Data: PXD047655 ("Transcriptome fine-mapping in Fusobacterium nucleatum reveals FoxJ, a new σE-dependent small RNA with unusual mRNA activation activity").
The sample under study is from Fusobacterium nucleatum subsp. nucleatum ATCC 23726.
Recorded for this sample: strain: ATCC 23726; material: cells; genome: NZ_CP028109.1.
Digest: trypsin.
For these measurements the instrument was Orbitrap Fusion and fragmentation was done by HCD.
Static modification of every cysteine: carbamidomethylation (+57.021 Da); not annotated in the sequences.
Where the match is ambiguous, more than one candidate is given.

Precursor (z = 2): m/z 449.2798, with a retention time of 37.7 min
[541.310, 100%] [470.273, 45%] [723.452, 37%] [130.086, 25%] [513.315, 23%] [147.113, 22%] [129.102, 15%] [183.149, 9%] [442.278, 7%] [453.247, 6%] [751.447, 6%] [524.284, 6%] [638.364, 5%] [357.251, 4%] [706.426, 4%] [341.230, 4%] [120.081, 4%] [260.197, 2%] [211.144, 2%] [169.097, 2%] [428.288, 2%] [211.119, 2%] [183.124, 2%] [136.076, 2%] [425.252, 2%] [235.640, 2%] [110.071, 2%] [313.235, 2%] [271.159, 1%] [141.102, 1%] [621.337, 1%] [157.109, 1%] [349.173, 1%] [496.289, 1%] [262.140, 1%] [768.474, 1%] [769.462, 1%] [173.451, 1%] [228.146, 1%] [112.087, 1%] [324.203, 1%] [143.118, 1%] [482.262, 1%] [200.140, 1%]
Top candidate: RALEAPIK
Confidence in the match: 99%
Mods: none
Molecular formula: C40H72N12O11
Calculated monoisotopic mass: 896.5444 Da
Error: +0.8 ppm
Bonds covered: 6 of 7
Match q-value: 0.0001
From protein: Chaperonin GroEL (groEL, Q8R5X7)
Position in protein: 442-449
Protein's organism: Fusobacterium nucleatum
Measured neutral mass: 896.545 Da
Order not shown by the fragments: R1-A2
Fragment annotation:
[541.310, 100%][b5] [470.273, 45%][b4] [723.452, 37%][a7] [130.086, 25%][y1-17] [513.315, 23%][a5] [147.113, 22%][y1] [129.102, 15%][y1-18] [183.149, 9%][int PI-28] [442.278, 7%][a4] [453.247, 6%][b4-17] [751.447, 6%][b7] [524.284, 6%][b5-17] [638.364, 5%][b6] [357.251, 4%][y3] [706.426, 4%][n/a] [341.230, 4%][b3] [120.081, 4%][n/a] [260.197, 2%][y2] [211.144, 2%][int PI] [169.097, 2%][int AP] [428.288, 2%][y4] [211.119, 2%][b2-17] [183.124, 2%][n/a] [136.076, 2%][n/a] [425.252, 2%][n/a] [235.640, 2%][b4(2+)] [110.071, 2%][n/a] [313.235, 2%][a3] [271.159, 1%][b5(2+)] [141.102, 1%][int AP-28] [621.337, 1%][b6-17] [157.109, 1%][n/a] [349.173, 1%][n/a] [496.289, 1%][n/a] [262.140, 1%][n/a] [768.474, 1%][n/a] [769.462, 1%][n/a] [173.451, 1%][n/a] [228.146, 1%][b2] [112.087, 1%][R-17 immonium] [324.203, 1%][b3-17] [143.118, 1%][n/a] [482.262, 1%][n/a] [200.140, 1%][n/a]